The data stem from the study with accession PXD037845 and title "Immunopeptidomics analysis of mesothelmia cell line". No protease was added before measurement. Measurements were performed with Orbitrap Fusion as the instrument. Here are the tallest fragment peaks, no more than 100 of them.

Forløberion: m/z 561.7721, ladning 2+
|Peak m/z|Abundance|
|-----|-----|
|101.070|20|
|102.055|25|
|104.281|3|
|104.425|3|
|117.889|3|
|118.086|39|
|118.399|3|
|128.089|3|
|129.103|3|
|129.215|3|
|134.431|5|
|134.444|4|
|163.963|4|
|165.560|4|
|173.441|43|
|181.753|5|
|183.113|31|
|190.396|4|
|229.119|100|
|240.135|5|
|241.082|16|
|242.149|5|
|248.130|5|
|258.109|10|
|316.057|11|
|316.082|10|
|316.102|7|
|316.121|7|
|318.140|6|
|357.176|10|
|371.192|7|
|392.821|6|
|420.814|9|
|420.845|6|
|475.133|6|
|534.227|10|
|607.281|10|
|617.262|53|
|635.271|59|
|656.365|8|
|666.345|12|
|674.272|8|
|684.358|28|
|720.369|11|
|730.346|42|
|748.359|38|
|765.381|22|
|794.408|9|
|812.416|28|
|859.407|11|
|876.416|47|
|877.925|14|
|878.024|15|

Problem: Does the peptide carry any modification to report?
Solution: Yes, report oxidation on M3.

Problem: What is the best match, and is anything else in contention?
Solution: KEM[Oxidation]ETLQEV (0.99)

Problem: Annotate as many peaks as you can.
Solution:
Imm-Q	101.070
Imm-E	102.055
y1	118.086
y2-H2O	229.119
b2-H2O	240.135
LQ internal	242.149
QE internal	258.109
b5²⁺	318.140
y3-H2O	357.176
LQE internal	371.192
b4	534.227
a5	607.281
b5-H2O	617.262
b5	635.271
b6-CH4SO	684.358
b6-H2O	730.346
b6	748.359
b7-CH4SO	812.416
b7	876.416